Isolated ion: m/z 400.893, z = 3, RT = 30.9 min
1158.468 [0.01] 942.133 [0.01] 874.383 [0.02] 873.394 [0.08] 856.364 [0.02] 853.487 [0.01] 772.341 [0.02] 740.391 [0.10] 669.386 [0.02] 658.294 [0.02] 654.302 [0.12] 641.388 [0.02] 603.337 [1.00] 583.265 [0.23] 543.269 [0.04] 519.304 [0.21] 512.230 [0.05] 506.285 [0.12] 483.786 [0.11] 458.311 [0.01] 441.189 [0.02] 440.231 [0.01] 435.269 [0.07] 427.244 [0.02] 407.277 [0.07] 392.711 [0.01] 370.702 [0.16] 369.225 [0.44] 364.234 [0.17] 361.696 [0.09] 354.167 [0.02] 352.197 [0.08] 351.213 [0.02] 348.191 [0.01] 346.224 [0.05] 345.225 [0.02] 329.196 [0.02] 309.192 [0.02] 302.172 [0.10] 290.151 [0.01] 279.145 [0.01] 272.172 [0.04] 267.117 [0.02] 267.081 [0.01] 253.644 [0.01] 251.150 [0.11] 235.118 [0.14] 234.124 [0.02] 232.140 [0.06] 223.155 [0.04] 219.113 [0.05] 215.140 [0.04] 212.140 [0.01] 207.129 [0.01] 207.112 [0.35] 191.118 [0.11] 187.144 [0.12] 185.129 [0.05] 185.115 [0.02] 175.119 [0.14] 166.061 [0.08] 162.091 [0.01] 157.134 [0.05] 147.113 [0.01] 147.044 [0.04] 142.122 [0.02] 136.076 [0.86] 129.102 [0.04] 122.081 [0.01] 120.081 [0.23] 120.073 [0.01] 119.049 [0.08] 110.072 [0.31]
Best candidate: YALLHPHPPR (confidence 99%)
Mods: none
Calculated monoisotopic mass: 1199.6564 Da
Cleavages seen: 9 of 9
Precursor neutral mass: 1199.657 Da
Matched peaks: 603.337 y5, 136.076 immonium Y, 369.225 y3, 207.112 a2, 110.072 immonium H, 519.304 y9 2+, 364.234 internal-LLH, 370.702 y6 2+, 175.119 y1, 235.118 internal-HP, 506.285 y4, 483.786 y8 2+, 251.150 internal-LH, 740.391 y6, 302.172 y5 2+, 352.197 y3-NH3, 435.269 internal-ALLH, 157.134 internal-AL-CO, 185.129 internal-AL, 272.172 y2, 223.155 internal-LH-CO, 427.244 y7 2+, 185.115 y3 2+, 351.213 y3-H2O, 348.191 b3, 853.487 y7, 253.644 y4 2+

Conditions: Sampled organism(s): Homo sapiens. The method of fragmentation was HCD.